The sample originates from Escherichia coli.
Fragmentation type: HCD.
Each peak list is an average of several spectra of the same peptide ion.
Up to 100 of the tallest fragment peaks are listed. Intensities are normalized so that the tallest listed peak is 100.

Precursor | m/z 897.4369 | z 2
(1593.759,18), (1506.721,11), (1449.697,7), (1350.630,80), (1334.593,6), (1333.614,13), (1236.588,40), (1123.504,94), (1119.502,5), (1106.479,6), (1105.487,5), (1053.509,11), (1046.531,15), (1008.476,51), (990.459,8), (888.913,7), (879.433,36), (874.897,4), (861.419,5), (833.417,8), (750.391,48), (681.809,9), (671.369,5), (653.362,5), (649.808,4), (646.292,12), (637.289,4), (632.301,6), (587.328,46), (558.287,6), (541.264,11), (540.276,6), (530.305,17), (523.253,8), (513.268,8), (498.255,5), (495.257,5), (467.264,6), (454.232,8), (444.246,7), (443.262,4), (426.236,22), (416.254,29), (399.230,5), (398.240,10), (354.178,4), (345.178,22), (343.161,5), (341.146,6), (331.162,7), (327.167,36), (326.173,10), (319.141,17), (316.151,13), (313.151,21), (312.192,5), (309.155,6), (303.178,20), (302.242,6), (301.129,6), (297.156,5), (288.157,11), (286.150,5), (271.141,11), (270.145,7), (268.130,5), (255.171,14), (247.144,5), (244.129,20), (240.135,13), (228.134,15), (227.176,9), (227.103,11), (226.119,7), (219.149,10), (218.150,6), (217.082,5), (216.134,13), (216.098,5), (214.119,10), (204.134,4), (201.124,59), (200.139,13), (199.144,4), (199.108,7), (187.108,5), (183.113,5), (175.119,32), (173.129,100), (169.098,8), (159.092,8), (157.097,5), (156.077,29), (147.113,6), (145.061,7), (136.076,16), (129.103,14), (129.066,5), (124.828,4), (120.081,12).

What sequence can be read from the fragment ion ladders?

The precursor has m/z 897.4369 and charge 2+, which gives a neutral mass of 1792.859 Da.

Series: y; read from: C-terminus; start: water plus a proton (19.018):
y1 175.119: +156.101 = R
y2 303.178: +128.059 = Q
y4 530.305: +227.127 = a gap, perhaps A + R, or L/I + N, or Q + V
y5 587.328: +57.023 = G
y6 750.391: +163.063 = Y
y7 879.433: +129.042 = E
y8 1008.476: +129.043 = E
y9 1123.504: +115.028 = D
y10 1236.588: +113.084 = L/I
y11 1350.630: +114.042 = N
y12 1449.697: +99.067 = V
y13 1506.721: +57.024 = G
y14 1593.759: +87.038 = S
MH+ - last y ion: 200.11 = a gap, perhaps L/I + S, or T + V

b ladder as read from the N-terminus, with a proton (1.007) as the base:
b2 201.124: +200.117 = a gap, perhaps L/I + S, or T + V
b3 288.157: +87.033 = S
b4 345.178: +57.021 = G
b5 444.246: +99.068 = V
b6 558.287: +114.041 = N
b7 671.369: +113.082 = L/I

Putting the steps together: [gap 200.117]SGVNLDEEYG[gap 227.127]QR. This is not a full sequence. Leu and Ile weigh the same, so both are written L.

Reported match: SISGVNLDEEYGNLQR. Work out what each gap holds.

SI weighs 200.116, for the gap of 200.117.
NL weighs 227.127, for the gap of 227.127.
The whole peptide comes to 1792.859 Da, against 1792.859 measured.

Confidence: very high
Marked peaks: [(173.129, "a2+"), (1123.504, "y9+"), (1350.630, "y11+"), (201.124, "b2+"), (1008.476, "y8+"), (750.391, "y6+"), (587.328, "y5+"), (1236.588, "y10+"), (879.433, "y7+"), (327.167, "b4-H2O+"), (175.119, "y1+"), (416.254, "a5+"), (426.236, "b5-H2O+"), (345.178, "b4+"), (244.129, "int(SGV)"), (303.178, "y2+"), (1593.759, "y14+"), (530.305, "y4+"), (136.076, "Y immonium"), (228.134, "int(NL)"), (129.103, "int(GV-CO)"), (200.139, "int(NL-CO)"), (1333.614, "y11-NH3+"), (271.141, "int(GVN)"), (1506.721, "y13+"), (288.157, "b3+"), (541.264, "b6-NH3+"), (214.119, "int(VN)"), (990.459, "y8-H2O+"), (444.246, "b5+"), (270.145, "b3-H2O+"), (1449.697, "y12+"), (145.061, "int(SG)"), (226.119, "int(SGV-H2O)"), (1106.479, "y9-NH3+"), (558.287, "b6+"), (540.276, "b6-H2O+"), (286.150, "y2-NH3+"), (183.113, "b2-H2O+"), (157.097, "int(GV)"), (653.362, "b7-H2O+"), (343.161, "int(NLD)"), (861.419, "y7-H2O+"), (1105.487, "y9-H2O+"), (671.369, "b7+")]